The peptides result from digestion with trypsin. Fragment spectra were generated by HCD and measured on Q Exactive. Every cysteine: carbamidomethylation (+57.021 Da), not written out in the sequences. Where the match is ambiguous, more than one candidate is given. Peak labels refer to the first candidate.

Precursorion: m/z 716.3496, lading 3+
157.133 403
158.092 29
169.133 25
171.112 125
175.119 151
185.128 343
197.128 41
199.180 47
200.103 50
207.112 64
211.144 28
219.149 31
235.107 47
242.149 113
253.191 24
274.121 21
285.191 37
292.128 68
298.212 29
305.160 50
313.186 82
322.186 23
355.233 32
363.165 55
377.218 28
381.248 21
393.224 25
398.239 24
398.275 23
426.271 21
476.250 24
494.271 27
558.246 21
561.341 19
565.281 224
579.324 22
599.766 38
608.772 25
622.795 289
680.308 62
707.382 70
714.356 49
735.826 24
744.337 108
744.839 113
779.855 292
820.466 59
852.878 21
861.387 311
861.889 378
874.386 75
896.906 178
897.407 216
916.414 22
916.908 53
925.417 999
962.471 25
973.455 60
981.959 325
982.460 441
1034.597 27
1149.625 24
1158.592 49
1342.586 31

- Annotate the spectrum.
  175.119 = y1+ | 322.186 = y2+ | 393.224 = y3+ | 494.271 = y4+ | 714.356 = y6+ | 874.386 = y7+ | 973.455 = y8+ | 565.281 = y9++ | 622.795 = y10++ | 680.308 = y11++ | 744.337 = y12++ | 779.855 = y13++ | 861.387 = y14++ | 896.906 = y15++ | 925.417 = y16++ | 981.959 = y17++ | 185.128 = b2+ | 298.212 = b3+ | 355.233 = b4+ | 426.271 = b5+ | 158.092 = y1-NH3+ | 305.160 = y2-NH3+ | 1342.586 = y11-NH3+ | 735.826 = y12-NH3++ | 852.878 = y14-NH3++ | 916.414 = y16-H2O++ | 916.908 = y16-NH3++ | 157.133 = a2+ | 398.275 = a5+ | 171.112 = int(IG) | 200.103 = int(AQ) | 207.112 = int(AY-CO) | 235.107 = int(AY) | 242.149 = int(IGA) | 292.128 = int(GAY) | 363.165 = int(YAQ) | 744.839 = y12++ 13C | 861.889 = y14++ 13C | 897.407 = y15++ 13C | 982.460 = y17++ 13C

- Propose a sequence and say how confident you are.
  #1 ALIGAYAQDDRVCGYTAFR (0.99)

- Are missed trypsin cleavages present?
  Yes: after R11 (1 in all).